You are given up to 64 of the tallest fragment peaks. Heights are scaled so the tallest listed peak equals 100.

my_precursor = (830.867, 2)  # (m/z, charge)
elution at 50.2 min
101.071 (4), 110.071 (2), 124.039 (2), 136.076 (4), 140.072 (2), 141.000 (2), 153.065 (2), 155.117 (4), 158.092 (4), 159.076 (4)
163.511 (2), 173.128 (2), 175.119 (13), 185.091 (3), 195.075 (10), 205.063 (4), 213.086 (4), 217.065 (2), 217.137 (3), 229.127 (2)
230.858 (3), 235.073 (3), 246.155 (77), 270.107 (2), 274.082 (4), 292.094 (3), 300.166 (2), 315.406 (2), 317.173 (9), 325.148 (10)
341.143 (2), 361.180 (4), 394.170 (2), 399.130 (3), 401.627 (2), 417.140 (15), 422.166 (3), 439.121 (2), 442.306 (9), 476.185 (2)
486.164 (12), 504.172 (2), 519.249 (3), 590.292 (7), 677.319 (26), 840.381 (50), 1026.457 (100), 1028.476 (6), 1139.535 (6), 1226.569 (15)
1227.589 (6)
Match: ETGM(+15.99)SIWYSASADAR, 99%
Modifications: oxidation on M4 | Molecular formula: C70H105N19O26S | Calculated mass: 1659.7199 Da | Share of listed intensity explained: 76% | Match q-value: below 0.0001 | Observed mass: 1659.719 Da | Order taken from the database: E1-M4, S11-A12
What each peak is:
- 136.076: immonium Y
- 158.092: y1-NH3
- 159.076: internal TG
- 175.119: y1
- 205.063: internal GM(+15.99)
- 213.086: b2-H2O
- 217.065: internal M(+15.99)S-H2O
- 229.127: y2-NH3
- 235.073: internal M(+15.99)S
- 246.155: y2
- 270.107: b3-H2O
- 274.082: internal GM(+15.99)S-H2O
- 292.094: internal GM(+15.99)S
- 361.180: y3
- 417.140: b4-H2O
- 504.172: b5-H2O
- 519.249: y5
- 590.292: y6
- 677.319: y7
- 840.381: y8
- 1026.457: y9
- 1139.535: y10
- 1226.569: y11

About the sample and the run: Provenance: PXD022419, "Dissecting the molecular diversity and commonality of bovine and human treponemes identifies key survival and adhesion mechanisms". Sample conditions: material: cell pellet. The protein sample was treated with trypsin for digestion. Recorded on Q Exactive.